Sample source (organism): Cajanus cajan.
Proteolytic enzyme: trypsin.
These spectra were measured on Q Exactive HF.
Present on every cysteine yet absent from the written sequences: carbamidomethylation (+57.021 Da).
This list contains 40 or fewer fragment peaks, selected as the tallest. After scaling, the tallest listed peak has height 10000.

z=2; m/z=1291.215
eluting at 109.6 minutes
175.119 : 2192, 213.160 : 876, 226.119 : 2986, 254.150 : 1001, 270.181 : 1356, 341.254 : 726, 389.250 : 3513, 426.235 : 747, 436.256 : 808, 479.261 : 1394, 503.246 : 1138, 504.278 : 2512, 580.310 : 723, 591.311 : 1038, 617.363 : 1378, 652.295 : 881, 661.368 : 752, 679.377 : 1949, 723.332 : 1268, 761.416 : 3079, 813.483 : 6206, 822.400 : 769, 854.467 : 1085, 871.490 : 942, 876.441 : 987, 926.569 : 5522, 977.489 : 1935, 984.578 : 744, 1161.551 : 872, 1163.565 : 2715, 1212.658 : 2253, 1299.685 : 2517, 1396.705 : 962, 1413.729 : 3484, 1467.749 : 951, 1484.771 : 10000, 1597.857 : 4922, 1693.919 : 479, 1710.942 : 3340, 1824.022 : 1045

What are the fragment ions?
* 175.119 = y(1)+
* 389.250 = y(3)+
* 504.278 = y(4)+
* 617.363 = y(5)+
* 813.483 = y(7)+
* 926.569 = y(8)+
* 1212.658 = y(11)+
* 1299.685 = y(12)+
* 1413.729 = y(13)+
* 1484.771 = y(14)+
* 1597.857 = y(15)+
* 1710.942 = y(16)+
* 1824.022 = y(17)+
* 213.160 = b(2)+
* 270.181 = b(3)+
* 871.490 = b(9)+
* 984.578 = b(10)+
* 1396.705 = y(13)-NH3+
* 1467.749 = y(14)-NH3+
* 1693.919 = y(16)-NH3+
* 854.467 = b(9)-NH3+

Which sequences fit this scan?
LVGVSTSNLLIANSGNDLPVIDLTR (firm)

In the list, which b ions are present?
b2, b3, b9 and b10.

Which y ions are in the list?
y1, y3, y4, y5, y7, y8, y11, y12, y13, y14, y15, y16 and y17.

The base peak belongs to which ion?
m/z 1484.771: y(14)+, the last 14 residues (ANSGNDLPVIDLTR), charge 1+.

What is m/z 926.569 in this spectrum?
The peak at m/z 926.569 comes from y(8)+, that is, the last 8 residues (LPVIDLTR), charge 1+.